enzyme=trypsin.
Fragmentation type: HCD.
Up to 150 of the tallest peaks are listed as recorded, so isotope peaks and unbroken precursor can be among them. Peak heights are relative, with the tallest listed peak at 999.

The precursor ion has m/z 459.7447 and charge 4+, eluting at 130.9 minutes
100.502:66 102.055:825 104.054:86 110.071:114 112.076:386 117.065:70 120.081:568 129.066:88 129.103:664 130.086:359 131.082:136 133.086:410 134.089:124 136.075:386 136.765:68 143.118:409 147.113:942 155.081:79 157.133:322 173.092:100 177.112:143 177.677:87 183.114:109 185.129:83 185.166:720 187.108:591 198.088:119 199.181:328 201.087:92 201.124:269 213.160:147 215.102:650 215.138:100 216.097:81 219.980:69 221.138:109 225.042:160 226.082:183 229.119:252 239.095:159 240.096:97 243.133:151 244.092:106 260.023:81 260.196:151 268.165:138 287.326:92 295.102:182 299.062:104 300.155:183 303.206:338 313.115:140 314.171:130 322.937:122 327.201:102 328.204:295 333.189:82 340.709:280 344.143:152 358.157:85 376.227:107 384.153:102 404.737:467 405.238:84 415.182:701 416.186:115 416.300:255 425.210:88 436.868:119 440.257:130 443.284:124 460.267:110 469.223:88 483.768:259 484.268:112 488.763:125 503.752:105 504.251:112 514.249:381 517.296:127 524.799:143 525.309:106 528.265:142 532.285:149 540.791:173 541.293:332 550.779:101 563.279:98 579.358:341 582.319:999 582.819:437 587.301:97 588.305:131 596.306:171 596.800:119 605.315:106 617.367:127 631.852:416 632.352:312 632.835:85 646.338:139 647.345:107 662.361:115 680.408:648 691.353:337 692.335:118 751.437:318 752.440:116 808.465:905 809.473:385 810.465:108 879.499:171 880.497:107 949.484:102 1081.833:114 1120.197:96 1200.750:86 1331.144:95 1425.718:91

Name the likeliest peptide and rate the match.
VDVEALENSAGATYIRK [secure]

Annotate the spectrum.
102.055 imm(E); 129.103 y1-18; 130.086 y1-17; 136.075 imm(Y); 147.113 y1; 187.108 a2; 198.088 internal SAG-18; 215.102 b2; 216.097 internal SAG; 300.155 internal VEA; 314.171 b3; 340.709 y5^2+; 344.143 internal DVE; 376.227 y6^2+; 404.737 y7^2+; 405.238 y7^2+ isotope; 415.182 internal DVEA; 416.186 internal DVEA isotope; 416.300 y3; 425.210 b4-18; 440.257 y8^2+; 483.768 y9^2+; 484.268 y9^2+ isotope; 514.249 b5; 532.285 y10-17^2+; 540.791 y10^2+; 541.293 y15^3+; 579.358 y4; 596.306 y11-18^2+; 596.800 y11-17^2+; 605.315 y11^2+; 680.408 y5; 751.437 y6; 752.440 y6 isotope; 808.465 y7; 809.473 y7 isotope; 879.499 y8; 880.497 y8 isotope

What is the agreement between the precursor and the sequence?
Error +3.9 ppm vs. calculated m/z 459.7429.